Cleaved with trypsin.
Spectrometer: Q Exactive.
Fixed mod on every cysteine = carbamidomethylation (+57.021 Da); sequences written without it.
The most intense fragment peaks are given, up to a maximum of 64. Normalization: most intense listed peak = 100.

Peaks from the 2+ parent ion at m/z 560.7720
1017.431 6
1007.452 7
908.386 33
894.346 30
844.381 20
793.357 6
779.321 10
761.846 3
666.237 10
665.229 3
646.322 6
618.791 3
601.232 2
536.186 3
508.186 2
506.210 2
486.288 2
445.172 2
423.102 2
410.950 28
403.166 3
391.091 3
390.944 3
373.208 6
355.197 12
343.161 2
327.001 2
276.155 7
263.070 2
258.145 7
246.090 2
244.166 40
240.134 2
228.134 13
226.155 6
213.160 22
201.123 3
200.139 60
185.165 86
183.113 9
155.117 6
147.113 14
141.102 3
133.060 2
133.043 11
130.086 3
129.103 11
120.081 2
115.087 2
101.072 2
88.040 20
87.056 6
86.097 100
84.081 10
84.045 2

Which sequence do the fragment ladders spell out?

Precursor (2+) at m/z 560.7720: neutral mass 1119.529 Da.

y ladder as read from the C-terminus, with water plus a proton (19.018) as the base:
y1 147.113: +128.095 = K
y2 244.166: +97.053 = P
y3 373.208: +129.042 = E
y4 486.288: +113.080 = L/I
y5 646.322: +160.034 = C(+57.02)
y6 793.357: +147.035 = M(+15.99)
y7 908.386: +115.029 = D
y8 1007.452: +99.066 = V
Remaining mass between the last y ion and MH+: 113.08 = L/I

Peptide matched to the spectrum: LVDM(ox)CIEPK, computed mass 1119.530 Da. The masses do not tell L from I, so that choice is not read from the ladders.

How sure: 99%
Peak identities:
| m/z | ion |
|---|---|
| 86.097 | imm L/I |
| 185.165 | a2 |
| 244.166 | y2 |
| 908.386 | y7 |
| 213.160 | b2 |
| 88.040 | imm D |
| 844.381 | y7-CH4SO |
| 147.113 | y1 |
| 355.197 | y3-H2O |
| 133.043 | imm C(cam) |
| 129.103 | y1-H2O |
| 84.081 | imm K-NH3 |
| 1007.452 | y8 |
| 226.155 | y2-H2O |
| 373.208 | y3 |
| 646.322 | y5 |
| 793.357 | y6 |
| 130.086 | y1-NH3 |
| 403.166 | CIE internal |
| 536.186 | DM(ox)CI internal |
| 486.288 | y4 |
| 423.102 | DM(ox)C internal |
| 84.045 | imm E-H2O |
| 263.070 | DM(ox) internal |